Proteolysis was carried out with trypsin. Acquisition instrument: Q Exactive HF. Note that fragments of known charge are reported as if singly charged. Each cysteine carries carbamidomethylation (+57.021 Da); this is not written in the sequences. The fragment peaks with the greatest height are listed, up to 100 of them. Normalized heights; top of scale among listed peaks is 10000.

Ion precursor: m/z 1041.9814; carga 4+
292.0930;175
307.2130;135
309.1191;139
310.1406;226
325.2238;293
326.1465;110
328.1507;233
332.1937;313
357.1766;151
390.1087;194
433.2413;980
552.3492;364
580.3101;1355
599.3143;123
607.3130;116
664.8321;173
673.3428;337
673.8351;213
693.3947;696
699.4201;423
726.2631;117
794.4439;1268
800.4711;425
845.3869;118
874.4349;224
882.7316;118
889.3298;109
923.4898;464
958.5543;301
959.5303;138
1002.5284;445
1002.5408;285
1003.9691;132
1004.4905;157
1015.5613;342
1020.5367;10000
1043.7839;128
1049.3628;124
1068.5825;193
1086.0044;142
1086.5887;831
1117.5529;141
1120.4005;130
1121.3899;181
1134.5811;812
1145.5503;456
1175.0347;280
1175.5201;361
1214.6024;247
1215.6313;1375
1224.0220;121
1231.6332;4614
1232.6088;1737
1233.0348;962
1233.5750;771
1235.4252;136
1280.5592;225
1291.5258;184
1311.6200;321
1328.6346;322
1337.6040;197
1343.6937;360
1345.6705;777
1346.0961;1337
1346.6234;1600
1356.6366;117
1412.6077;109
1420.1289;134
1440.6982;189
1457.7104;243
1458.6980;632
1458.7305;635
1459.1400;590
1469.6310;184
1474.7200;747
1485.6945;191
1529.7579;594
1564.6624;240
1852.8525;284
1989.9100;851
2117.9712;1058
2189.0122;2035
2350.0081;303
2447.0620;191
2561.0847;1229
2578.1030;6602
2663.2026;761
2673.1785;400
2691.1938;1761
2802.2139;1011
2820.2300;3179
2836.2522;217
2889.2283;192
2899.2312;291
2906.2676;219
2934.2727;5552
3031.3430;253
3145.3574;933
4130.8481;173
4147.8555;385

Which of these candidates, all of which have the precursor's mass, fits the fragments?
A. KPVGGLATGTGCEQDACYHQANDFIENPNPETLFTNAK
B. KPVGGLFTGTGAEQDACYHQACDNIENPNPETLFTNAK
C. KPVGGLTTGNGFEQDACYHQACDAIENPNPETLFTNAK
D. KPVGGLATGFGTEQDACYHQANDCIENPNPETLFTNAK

Best fit: B
In terms of matched b and y ions, the counts are 22 for A, 35 for B, 21 for C and 32 for D.

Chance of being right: 99%
Identified fragments:
b3-H2O 307.21
internal PET-H2O 310.14
b3 325.22
internal NPN 326.15
internal PET 328.15
y3 332.19
internal NIE 357.18
internal CDN 390.11
y4 433.24
b6 552.35
y5 580.31
b13-H2O++ 599.31
y11-H2O++ 607.31
y12-NH3++ 664.83
y12++ 673.34
y6 693.39
b7 699.42
y7 794.44
b8 800.47
b17++ 845.39
y8 923.49
y9-H2O 1002.53
b11 1015.56
y9 1020.54
b12-H2O 1068.58
b21-H2O++ 1086.00
b12 1086.59
y10-NH3 1117.55
y10 1134.58
b22++ 1175.03
y11-NH3 1214.60
b13 1215.63
b23-NH3++ 1224.02
y11 1231.63
b24-H2O++ 1280.56
y12-NH3 1328.63
b25-NH3++ 1337.60
b14 1343.69
y12 1345.67
b25++ 1346.10
b15-H2O 1440.70
y13-NH3 1457.71
b15 1458.73
b27-NH3++ 1459.14
y13 1474.72
b16 1529.76
b29-NH3++ 1564.66
b18 1852.85
b19 1989.91
b20 2117.97
b21 2189.01
b23-NH3 2447.06
b24-NH3 2561.08
b24 2578.10
a25 2663.20
b25-H2O 2673.18
b25 2691.19
b26-H2O 2802.21
b26 2820.23
b27 2934.27
b28 3031.34
b29 3145.36